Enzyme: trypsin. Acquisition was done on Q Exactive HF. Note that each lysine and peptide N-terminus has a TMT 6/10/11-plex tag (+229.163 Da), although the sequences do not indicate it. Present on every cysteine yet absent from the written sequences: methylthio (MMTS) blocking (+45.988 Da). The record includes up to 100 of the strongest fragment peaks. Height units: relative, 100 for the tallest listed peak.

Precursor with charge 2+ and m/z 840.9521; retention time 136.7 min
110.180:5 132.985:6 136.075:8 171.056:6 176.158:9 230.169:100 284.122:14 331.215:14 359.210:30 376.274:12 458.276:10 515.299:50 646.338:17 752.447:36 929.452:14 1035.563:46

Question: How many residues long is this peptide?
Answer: The peptide has 11 residues.

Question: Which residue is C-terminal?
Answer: It is lysine (K).

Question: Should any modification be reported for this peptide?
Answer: No modification to report.

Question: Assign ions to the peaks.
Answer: y1 +K = 376.274; y4 +YVN = 752.447; y7 +PAD = 1035.563; b1 +E = 359.210; b2 +V = 458.276; b3 +G = 515.299; b4 +M = 646.338; b7 +PAD = 929.452; a1 = 331.215; PAD internal = 284.122; immonium Y = 136.075; intact tag = 230.169

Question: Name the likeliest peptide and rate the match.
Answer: EVGMPADYVNK (99%)